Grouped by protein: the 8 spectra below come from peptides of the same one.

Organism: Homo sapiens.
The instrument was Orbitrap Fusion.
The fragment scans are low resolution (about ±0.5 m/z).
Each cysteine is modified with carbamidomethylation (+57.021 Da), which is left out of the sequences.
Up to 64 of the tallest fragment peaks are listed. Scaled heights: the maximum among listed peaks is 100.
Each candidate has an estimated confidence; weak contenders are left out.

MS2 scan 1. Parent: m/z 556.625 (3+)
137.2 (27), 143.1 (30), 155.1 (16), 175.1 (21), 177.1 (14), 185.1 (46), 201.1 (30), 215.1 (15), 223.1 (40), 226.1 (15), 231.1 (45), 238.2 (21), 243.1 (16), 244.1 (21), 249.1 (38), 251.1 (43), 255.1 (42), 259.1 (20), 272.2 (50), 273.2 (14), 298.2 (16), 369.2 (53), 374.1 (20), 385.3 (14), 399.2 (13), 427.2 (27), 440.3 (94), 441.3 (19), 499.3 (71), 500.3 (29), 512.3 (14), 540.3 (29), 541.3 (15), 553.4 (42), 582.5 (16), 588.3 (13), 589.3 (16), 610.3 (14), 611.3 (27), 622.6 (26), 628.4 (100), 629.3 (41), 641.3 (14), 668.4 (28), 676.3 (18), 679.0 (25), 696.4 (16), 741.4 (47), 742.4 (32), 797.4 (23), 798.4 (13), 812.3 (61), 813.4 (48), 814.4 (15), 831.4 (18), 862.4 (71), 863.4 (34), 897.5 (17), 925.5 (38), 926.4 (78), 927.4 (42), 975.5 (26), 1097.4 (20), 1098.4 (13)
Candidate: EFDLTK[Label:13C(6)15N(2)]EEDLAALR[Label:13C(6)15N(4)] (99%)
What each peak is: y4 at 440.3, y8 at 926.4, y3 at 369.2, y1 at 185.1, y5 at 553.4, y8+i at 927.4, a2 at 249.1, y6 at 668.4, b7-18^2 at 427.2, y7 at 797.4, b2-18 at 259.1, b3-18 at 374.1, b9-18 at 1097.4, y4+i at 441.3, y2 at 298.2, y10^2 at 582.5, y12^2 at 696.4, b11-18^2 at 641.3, b9-18+i at 1098.4, y7+i at 798.4, y7^2 at 399.2, b5-18 at 588.3

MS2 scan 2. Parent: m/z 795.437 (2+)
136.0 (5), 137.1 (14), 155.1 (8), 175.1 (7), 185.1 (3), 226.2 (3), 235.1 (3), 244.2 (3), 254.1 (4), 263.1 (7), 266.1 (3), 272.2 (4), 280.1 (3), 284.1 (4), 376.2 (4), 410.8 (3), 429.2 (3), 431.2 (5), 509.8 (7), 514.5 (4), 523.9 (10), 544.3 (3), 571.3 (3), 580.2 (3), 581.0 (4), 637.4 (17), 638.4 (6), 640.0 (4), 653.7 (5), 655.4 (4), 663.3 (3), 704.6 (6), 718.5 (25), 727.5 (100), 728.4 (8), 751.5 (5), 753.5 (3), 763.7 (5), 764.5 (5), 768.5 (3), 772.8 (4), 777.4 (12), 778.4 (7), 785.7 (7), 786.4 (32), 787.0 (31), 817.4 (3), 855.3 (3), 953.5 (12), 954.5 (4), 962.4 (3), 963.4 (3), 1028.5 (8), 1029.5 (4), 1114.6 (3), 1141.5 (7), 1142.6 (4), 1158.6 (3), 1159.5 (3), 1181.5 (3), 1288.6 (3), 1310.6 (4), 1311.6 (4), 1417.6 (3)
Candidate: LR[Label:13C(6)15N(4)]ELDR[Label:13C(6)15N(4)]NELFEK[Label:13C(6)15N(2)] (99%)
What each peak is: parent-18^2 at 786.4, b11^2 at 718.5, b5 at 637.4, y1-18 at 137.1, y7 at 953.5, b8^2 at 523.9, y1 at 155.1, b8-18 at 1028.5, b2-17 at 263.1, b9-18 at 1141.5, b5+i at 638.4, y3 at 431.2, y2 at 284.1, y7+i at 954.5, y10 at 1310.6, y10+i at 1311.6, b10-18 at 1288.6, y4 at 544.3, y9 at 1181.5, y2-18 at 266.1, b11-18 at 1417.6, b2 at 280.1

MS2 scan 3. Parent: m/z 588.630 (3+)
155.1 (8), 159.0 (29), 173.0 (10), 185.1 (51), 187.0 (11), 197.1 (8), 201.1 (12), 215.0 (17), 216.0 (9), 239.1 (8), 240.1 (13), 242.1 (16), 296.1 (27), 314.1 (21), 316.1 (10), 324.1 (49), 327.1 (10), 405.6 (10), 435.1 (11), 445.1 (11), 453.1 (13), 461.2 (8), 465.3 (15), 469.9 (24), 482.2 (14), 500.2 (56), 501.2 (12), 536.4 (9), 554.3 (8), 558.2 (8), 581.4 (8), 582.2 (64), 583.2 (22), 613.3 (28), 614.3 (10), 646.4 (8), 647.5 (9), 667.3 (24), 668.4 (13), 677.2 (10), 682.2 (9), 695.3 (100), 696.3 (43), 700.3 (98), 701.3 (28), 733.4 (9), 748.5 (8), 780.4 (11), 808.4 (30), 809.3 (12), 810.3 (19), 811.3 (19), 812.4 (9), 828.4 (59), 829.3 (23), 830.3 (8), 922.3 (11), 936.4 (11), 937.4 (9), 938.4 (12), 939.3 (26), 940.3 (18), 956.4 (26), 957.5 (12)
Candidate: HWEEILQQSLWER[Label:13C(6)15N(4)] (99%)
What each peak is: b5 at 695.3, y5 at 700.3, b4 at 582.2, y6 at 828.4, y3 at 500.2, y1 at 185.1, b2 at 324.1, b5+i at 696.3, b6 at 808.4, imm(W) at 159.0, y5+i at 701.3, y4 at 613.3, a2 or y2-18 at 296.1, y7 at 956.4, a5 at 667.3, y6+i at 829.3, b4+i at 583.2, y2 at 314.1, y3-18 at 482.2, b3 at 453.1, y7+i at 957.5, b6+i at 809.3, y3+i at 501.2, b7 at 936.4, b5-18 at 677.2, y4+i at 614.3

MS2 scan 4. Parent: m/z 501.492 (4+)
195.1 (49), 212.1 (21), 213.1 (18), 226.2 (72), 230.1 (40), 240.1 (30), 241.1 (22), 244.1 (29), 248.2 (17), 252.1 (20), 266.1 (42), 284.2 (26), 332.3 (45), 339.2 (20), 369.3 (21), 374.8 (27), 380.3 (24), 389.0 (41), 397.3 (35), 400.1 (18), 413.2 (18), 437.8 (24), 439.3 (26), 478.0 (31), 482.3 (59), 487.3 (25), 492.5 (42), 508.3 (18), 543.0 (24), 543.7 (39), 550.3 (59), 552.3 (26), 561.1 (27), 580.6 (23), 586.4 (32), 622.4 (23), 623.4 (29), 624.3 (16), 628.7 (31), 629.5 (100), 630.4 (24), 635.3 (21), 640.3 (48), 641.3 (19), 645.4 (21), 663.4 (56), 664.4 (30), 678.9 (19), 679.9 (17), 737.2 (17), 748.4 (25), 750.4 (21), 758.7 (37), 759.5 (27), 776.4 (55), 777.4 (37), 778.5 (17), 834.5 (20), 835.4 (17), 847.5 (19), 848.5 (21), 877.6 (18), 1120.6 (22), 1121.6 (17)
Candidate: TQEQCVHNETK[Label:13C(6)15N(2)]NELEK[Label:13C(6)15N(2)] (99%)
What each peak is: y10^2 at 629.5, y6 at 776.4, y5 at 640.3, y6^2 at 389.0, b2 at 230.1, y12^2 at 758.7, y3 at 397.3, y5-17 at 623.4, y9^2 at 561.1, y2 at 284.2, y7^2 at 439.3, b4 at 487.3, y5-18 at 622.4, y9 at 1120.6, b2-18 at 212.1, y5+i at 641.3, y11^2 at 678.9, y4-18 at 508.3, y7 at 877.6, y9+i at 1121.6

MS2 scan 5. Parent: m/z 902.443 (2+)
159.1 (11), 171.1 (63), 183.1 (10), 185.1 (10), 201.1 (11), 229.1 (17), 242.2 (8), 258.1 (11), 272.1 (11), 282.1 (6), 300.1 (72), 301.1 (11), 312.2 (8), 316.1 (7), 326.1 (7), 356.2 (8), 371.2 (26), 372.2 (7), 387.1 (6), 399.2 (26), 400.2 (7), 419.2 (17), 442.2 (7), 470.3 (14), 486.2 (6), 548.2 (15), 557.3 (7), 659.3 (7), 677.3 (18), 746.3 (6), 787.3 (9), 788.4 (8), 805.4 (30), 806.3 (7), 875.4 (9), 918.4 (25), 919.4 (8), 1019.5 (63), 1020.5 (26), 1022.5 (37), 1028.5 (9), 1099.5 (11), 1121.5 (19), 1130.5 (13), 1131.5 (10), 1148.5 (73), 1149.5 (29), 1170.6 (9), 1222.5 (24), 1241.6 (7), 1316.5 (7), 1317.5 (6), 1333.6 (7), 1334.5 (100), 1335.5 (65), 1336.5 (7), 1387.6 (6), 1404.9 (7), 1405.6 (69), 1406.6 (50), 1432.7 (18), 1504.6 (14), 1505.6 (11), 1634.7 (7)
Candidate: AVEVAWETLQEEFSR[Label:13C(6)15N(4)] (99%)
What each peak is: y10 at 1334.5, y9 at 1148.5, b3 at 300.1, y11 at 1405.6, y10+i at 1335.5, b2 at 171.1, y8 at 1019.5, y11+i at 1406.6, y6 at 805.4, y9+i at 1149.5, y8+i at 1020.5, a4 at 371.2, b4 at 399.2, y7 at 918.4, y5 at 677.3, y3 at 419.2, y4 at 548.2, y12 at 1504.6, b5 at 470.3, y9-18 at 1130.5, imm(W) at 159.1, a10 at 1099.5, y2 or a3 at 272.1, y12+i at 1505.6, y1 at 185.1, y6-18 at 787.3, y7+i at 919.4, y6+i at 806.3, b4+i at 400.2, y10-18 at 1316.5, a5 at 442.2, b3-18 at 282.1, y11-18 at 1387.6

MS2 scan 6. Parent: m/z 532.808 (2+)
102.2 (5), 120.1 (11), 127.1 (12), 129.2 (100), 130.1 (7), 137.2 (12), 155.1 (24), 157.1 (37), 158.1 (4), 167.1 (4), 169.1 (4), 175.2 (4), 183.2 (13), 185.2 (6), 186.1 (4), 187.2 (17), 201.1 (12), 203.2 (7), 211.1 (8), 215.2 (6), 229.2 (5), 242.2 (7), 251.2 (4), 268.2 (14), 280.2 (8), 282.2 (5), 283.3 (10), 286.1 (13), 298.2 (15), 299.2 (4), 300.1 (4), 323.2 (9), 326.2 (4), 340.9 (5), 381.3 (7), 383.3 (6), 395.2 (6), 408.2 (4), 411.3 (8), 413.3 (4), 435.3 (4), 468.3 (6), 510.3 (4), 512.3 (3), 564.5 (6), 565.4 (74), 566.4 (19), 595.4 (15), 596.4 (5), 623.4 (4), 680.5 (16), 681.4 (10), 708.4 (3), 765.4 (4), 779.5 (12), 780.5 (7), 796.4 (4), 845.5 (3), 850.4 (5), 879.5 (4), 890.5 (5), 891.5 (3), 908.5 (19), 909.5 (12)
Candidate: GVEVDPSLIK[Label:13C(6)15N(2)] (99%)
What each peak is: a2 at 129.2, y5 at 565.4, b2 at 157.1, y1 at 155.1, y8 at 908.5, y5+i at 566.4, y6 at 680.5, y2 at 268.2, b3 at 286.1, y7 at 779.5, y8+i at 909.5, y1-18 at 137.2, y5^2 at 283.3, y7+i at 780.5, y3 at 381.3, y4 at 468.3, y8-18 at 890.5, y2-17 at 251.2

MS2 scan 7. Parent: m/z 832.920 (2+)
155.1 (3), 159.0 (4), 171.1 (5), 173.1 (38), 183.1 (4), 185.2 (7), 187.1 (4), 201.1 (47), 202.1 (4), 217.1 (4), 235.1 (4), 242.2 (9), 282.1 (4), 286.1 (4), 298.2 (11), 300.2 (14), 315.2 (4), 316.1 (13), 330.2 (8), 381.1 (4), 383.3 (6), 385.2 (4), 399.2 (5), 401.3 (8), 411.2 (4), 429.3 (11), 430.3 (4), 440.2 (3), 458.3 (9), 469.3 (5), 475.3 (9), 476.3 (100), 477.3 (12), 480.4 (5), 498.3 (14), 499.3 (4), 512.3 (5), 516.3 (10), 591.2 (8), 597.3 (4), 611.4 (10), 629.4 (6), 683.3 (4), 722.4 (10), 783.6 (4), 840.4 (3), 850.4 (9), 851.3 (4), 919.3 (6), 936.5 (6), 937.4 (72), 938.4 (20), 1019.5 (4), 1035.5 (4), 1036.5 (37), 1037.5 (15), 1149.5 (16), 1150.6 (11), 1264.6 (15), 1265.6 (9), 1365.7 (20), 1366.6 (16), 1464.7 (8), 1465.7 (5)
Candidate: SIVTDLVSQMDPHGR[Label:13C(6)15N(4)] (99%)
What each peak is: y4 at 476.3, y8 at 937.4, b2 at 201.1, a2 at 173.1, y9 at 1036.5, y8+i at 938.4, y12 at 1365.7, y10 at 1149.5, y12+i at 1366.6, y11 at 1264.6, y9+i at 1037.5, b5-18 at 498.3, b3 at 300.2, y4+i at 477.3, y10+i at 1150.6, b5 at 516.3, b6-18 at 611.4, y6 at 722.4, y7 at 850.4, y11+i at 1265.6, y4-18 at 458.3, y2 at 242.2, b4 at 401.3, y13 at 1464.7, y5 at 591.2, y1 at 185.2, b6 at 629.4, b4-18 at 383.3, y8-18 at 919.3, y13+i at 1465.7, y8^2 at 469.3, b3-18 at 282.1, b2-18 at 183.1, b5-18+i at 499.3, y12^2 at 683.3, y7+i at 851.3, y9-17 at 1019.5

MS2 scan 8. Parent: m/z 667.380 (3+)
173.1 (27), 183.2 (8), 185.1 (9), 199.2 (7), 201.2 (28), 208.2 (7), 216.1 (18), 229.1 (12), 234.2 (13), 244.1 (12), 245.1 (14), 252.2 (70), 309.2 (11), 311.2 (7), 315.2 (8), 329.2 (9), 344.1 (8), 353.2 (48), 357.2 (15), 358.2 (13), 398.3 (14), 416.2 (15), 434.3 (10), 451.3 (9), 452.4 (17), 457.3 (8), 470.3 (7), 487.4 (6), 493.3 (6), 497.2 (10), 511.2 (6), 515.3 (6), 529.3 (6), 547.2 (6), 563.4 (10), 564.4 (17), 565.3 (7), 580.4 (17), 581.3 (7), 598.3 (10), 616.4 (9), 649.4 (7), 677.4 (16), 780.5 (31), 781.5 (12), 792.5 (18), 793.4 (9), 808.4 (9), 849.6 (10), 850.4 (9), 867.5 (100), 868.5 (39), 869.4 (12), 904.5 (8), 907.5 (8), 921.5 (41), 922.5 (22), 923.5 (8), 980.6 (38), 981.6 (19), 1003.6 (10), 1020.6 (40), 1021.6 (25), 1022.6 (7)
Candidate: AK[Label:13C(6)15N(2)]NEILDEVISLSQVTPK[Label:13C(6)15N(2)] (99%)
What each peak is: y8 at 867.5, y2 at 252.2, y3 at 353.2, b8 at 921.5, b9 at 1020.6, y8+i at 868.5, y9 at 980.6, y7 at 780.5, b9+i at 1021.6, b8+i at 922.5, y9+i at 981.6, b7 at 792.5, y4 at 452.4, y5 at 580.4, b5 at 564.4, b6 at 677.4, y2-18 at 234.2, y7+i at 781.5, y8-18 at 849.6, b9-17 at 1003.6, b4 at 451.3, b7+i at 793.4, b8-17 at 904.5, b5+i at 565.3, y5+i at 581.3, b2 at 208.2, b5-17 at 547.2

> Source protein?
Dynamin-like GTPase OPA1, mitochondrial (OPA1, O60313).

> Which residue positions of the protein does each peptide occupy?
EFDLTKEEDLAALR (347-360), SIVTDLVSQMDPHGR (446-460), LRELDRNELFEK (585-596), AKNEILDEVISLSQVTPK (597-614), HWEEILQQSLWER (615-627), AVEVAWETLQEEFSR (669-683), TQEQCVHNETKNELEK (782-797), GVEVDPSLIK (825-834).

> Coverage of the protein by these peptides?
Out of 960 residues, 113; that is 12%.